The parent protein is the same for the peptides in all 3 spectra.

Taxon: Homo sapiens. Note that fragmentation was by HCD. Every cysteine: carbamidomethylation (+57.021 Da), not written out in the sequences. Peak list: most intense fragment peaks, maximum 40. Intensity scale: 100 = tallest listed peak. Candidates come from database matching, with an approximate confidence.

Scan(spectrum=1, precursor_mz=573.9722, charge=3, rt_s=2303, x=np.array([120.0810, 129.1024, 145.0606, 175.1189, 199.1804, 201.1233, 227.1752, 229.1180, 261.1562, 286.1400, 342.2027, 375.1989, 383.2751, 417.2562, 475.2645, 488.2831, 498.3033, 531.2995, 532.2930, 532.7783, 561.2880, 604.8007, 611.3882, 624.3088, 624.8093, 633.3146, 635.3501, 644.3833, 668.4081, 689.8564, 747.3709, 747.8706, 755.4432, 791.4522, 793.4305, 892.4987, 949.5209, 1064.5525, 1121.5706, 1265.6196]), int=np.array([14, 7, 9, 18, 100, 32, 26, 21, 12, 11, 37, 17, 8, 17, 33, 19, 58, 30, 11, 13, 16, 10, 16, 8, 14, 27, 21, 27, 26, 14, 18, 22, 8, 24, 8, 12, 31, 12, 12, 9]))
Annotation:
175.12  y1 +R
417.26  y3 +NK
531.30  y4 +N
644.38  y5 +L
791.45  y6 +F
892.50  y7 +T
949.52  y8 +G
475.26  y8++
1064.55  y9 +N(deam)
532.78  y9++
1121.57  y10 +G
561.29  y10++
604.80  y11++ +S
1265.62  y12 +G
633.31  y12++
689.86  y13++ +L
747.37  y14++ +D
227.18  b2 +II
342.20  b3 +D
624.31  y12-H2O++
199.18  a2
145.06  int GS
201.12  int ID-CO
229.12  int ID
286.14  int DLG
120.08  Imm-F
747.87  y14++ iso1
Possible peptides:
  IIDLGSGN(deam)GTFLNNKR, 0.99

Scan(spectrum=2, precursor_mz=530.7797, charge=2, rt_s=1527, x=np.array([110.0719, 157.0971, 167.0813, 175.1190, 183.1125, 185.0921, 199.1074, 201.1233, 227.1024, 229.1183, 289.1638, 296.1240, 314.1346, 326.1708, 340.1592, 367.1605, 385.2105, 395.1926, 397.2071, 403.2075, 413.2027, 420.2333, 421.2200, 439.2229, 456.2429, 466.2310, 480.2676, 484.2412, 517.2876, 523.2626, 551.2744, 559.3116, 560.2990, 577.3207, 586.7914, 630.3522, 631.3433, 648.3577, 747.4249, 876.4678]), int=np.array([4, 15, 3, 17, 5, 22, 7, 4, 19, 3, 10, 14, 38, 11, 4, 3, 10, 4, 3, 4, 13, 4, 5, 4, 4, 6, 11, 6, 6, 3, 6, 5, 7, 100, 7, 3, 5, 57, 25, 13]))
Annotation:
175.12  y1 +R
480.27  y4 +PAH
577.32  y5 +P
289.16  y5++
648.36  y6 +A
747.42  y7 +V
876.47  y8 +E
185.09  b2 +SP
314.13  b3 +E
413.20  b4 +V
484.24  b5 +A
560.30  y5-NH3
167.08  b2-H2O
296.12  b3-H2O
395.19  b4-H2O
466.23  b5-H2O
157.10  a2
385.21  a4
456.24  a5
199.11  int PE-CO
201.12  int EV-CO
227.10  int PE
229.12  int EV
326.17  int PEV
397.21  int PEVA
403.21  int PPAH
110.07  Imm-H
Possible peptides:
  SPEVAPPAHR, 0.99

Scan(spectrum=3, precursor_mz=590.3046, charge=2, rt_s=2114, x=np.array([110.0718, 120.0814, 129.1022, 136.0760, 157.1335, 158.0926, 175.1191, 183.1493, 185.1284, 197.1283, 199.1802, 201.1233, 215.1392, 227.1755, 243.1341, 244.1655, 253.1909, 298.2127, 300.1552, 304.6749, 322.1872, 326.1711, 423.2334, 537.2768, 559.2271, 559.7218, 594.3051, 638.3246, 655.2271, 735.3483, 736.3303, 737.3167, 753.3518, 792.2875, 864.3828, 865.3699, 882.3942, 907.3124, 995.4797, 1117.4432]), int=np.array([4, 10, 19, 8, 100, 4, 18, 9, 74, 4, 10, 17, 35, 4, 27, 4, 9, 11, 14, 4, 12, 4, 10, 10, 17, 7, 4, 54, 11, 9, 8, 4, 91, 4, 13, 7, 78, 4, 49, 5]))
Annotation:
175.12  y1 +R
322.19  y2 +F
423.23  y3 +T
537.28  y4 +N
638.32  y5 +T
753.35  y6 +D
882.39  y7 +E
995.48  y8 +L
185.13  b2 +AL
298.21  b3 +L
158.09  y1-NH3
735.35  y6-H2O
736.33  y6-NH3
864.38  y7-H2O
865.37  y7-NH3
157.13  a2
199.18  int LL-CO
215.14  int LE-CO
227.18  int LL
243.13  int LE
120.08  Imm-F
Possible peptides:
  ALLEDTNTFR, 0.99

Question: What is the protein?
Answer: Smad nuclear-interacting protein 1 (SNIP1, Q8TAD8).

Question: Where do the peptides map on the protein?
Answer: SPEVAPPAHR (35-44), ALLEDTNTFR (231-240), IIDLGSGNGTFLNNKR (328-343).

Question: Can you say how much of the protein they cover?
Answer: 9% (36 of 396 residues).